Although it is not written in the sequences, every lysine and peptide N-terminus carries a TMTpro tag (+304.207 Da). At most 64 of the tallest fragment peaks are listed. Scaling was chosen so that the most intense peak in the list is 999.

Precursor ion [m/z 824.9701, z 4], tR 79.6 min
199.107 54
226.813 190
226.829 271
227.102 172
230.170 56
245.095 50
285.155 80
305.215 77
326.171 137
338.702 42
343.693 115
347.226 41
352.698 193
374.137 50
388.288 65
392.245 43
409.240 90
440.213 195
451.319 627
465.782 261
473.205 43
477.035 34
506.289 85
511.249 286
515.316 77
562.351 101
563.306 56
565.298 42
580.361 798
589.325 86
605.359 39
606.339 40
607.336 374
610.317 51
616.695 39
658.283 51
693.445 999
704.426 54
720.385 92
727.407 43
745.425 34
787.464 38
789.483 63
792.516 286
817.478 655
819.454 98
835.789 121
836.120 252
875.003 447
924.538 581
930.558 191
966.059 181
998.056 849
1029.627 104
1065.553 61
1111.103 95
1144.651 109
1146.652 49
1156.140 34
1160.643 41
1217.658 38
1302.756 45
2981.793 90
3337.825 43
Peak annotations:
mz,ion
451.319,y_1+
580.361,y_2+
693.445,y_3+
347.226,y_3++
792.516,y_4+
1302.756,y_9+
392.245,b_1+
506.289,b_2+
607.336,b_3+
817.478,b_5+
930.558,b_6+
1029.627,b_7+
1144.651,b_8+
875.003,b_11++
924.538,b_12++
998.056,b_13++
1111.103,b_15++
1160.643,b_16++
1217.658,b_17++
562.351,y_2-H2O+
589.325,b_3-H2O+
789.483,a_5+
199.107,internal-TP
227.102,internal-PE
245.095,internal-M[+15.9949]P
285.155,internal-VNA
326.171,internal-PEV
374.137,internal-M[+15.9949]PE
440.213,internal-PEVN
473.205,internal-VM[+15.9949]PE
511.249,internal-PEVNA
605.359,internal-DGK
610.317,internal-PEVNAV
704.426,internal-VDGK
720.385,internal-DGKD
305.215,tag ion
Leading candidate: SNTPILVDGKDVM[+15.9949]PEVNAVLEK, tentative; else SNTPIIVDGKDVM[+15.9949]PEVNAVLEK, tentative
Observed mass: 3295.851 Da

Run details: Proteins were subjected to digestion with trypsin. Acquired on Orbitrap Fusion Lumos.